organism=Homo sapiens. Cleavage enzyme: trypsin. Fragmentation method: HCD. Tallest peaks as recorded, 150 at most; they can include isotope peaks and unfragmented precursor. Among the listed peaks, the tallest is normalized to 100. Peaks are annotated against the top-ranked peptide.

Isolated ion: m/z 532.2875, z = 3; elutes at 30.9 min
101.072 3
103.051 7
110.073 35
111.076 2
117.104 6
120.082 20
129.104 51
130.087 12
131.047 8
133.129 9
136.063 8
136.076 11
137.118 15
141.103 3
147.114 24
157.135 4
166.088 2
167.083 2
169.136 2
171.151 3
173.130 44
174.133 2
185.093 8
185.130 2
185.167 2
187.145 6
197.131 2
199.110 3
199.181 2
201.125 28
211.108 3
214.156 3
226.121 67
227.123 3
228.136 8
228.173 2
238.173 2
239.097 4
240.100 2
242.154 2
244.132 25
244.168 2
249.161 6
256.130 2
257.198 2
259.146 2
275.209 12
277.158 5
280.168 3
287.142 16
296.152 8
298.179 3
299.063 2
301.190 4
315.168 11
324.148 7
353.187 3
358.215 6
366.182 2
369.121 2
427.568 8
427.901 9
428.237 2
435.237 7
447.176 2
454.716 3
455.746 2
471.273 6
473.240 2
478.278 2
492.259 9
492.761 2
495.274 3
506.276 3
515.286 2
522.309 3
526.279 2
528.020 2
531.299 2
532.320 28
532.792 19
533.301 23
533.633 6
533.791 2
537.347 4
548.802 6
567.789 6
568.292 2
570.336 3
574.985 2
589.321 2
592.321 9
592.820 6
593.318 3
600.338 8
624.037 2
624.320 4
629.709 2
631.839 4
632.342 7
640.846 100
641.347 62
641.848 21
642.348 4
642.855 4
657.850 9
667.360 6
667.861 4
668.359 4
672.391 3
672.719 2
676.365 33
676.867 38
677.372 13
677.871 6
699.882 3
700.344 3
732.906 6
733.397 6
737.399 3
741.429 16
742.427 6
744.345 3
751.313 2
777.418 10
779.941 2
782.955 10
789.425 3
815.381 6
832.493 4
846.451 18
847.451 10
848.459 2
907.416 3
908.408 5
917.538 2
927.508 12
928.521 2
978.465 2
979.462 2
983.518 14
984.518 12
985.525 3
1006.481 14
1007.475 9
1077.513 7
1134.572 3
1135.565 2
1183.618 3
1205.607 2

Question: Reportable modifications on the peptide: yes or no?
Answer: Yes; carbamylation on the N-terminus.

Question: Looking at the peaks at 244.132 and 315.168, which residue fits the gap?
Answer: The separation is 71.036, consistent with alanine (A) at residue mass 71.037.

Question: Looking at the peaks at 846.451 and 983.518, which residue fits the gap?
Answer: Gap of 137.067 observed, consistent with residue mass 137.059 for histidine (H).

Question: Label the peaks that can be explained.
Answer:
103.051: a1
110.073: immonium H
111.076: immonium H isotope
129.104: y1-H2O
130.087: y1-NH3
131.047: b1
136.076: immonium Y
147.114: y1
157.135: internal LA-CO
167.083: internal PS-H2O
173.130: internal SI-CO
174.133: internal SI-CO isotope
185.093: internal PS
185.130: internal LA
201.125: internal SI
226.121: b2-H2O
227.123: b2-H2O isotope
228.173: internal VK
244.132: b2
256.130: internal APS
257.198: y2-H2O
275.209: y2
280.168: internal PSI-H2O
298.179: internal PSI
315.168: b3
427.568: y11^3+
427.901: y11^3+ isotope
428.237: y11^3+ 2nd isotope
435.237: internal PSIH
447.176: internal HGHD
492.259: y8^2+
492.761: y8^2+ isotope
526.279: precursor-H2O^3+
537.347: y4
548.802: y9^2+
592.321: y10^2+
592.820: y10^2+ isotope
593.318: y10^2+ 2nd isotope
631.839: y11-H2O^2+
632.342: y11-NH3^2+
640.846: y11^2+
641.347: y11^2+ isotope
641.848: y11^2+ 2nd isotope
642.348: y11^2+ 3rd isotope
667.360: y12-H2O^2+
667.861: y12-H2O^2+ isotope
668.359: y12-H2O^2+ 2nd isotope
676.365: y12^2+
676.867: y12^2+ isotope
677.372: y12^2+ 2nd isotope
677.871: y12^2+ 3rd isotope
732.906: y13^2+
789.425: y6
846.451: y7
847.451: y7 isotope
848.459: y7 2nd isotope
983.518: y8
984.518: y8 isotope
985.525: y8 2nd isotope
1183.618: y10

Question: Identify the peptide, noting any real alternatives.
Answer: (+43.01)-SLAPSIHGHDYVKK
Conf.: very high